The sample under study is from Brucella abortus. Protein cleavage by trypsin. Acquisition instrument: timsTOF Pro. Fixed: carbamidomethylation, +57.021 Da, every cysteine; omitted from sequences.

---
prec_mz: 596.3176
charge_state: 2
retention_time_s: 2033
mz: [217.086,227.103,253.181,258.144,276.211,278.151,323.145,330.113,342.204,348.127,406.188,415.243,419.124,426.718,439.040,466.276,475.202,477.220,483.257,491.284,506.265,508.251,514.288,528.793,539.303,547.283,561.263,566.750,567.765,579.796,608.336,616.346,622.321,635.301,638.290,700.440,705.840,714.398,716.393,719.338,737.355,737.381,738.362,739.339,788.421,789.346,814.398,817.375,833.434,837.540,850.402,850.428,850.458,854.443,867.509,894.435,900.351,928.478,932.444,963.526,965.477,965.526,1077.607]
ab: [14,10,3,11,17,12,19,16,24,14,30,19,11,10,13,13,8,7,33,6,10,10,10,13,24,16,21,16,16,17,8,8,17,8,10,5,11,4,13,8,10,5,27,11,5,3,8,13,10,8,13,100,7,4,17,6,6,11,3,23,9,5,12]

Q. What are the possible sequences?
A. DLLLDMTDKK
Conf.: high, 99%
Competing matches: none close

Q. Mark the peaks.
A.
- 342.204: b3+
- 491.284: y4+
- 622.321: y5+
- 719.338: y6-H2O+
- 737.355: y6+
- 850.428: y7+
- 963.526: y8+

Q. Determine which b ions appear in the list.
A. b3.

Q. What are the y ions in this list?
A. y4, y5, y6, y7 and y8.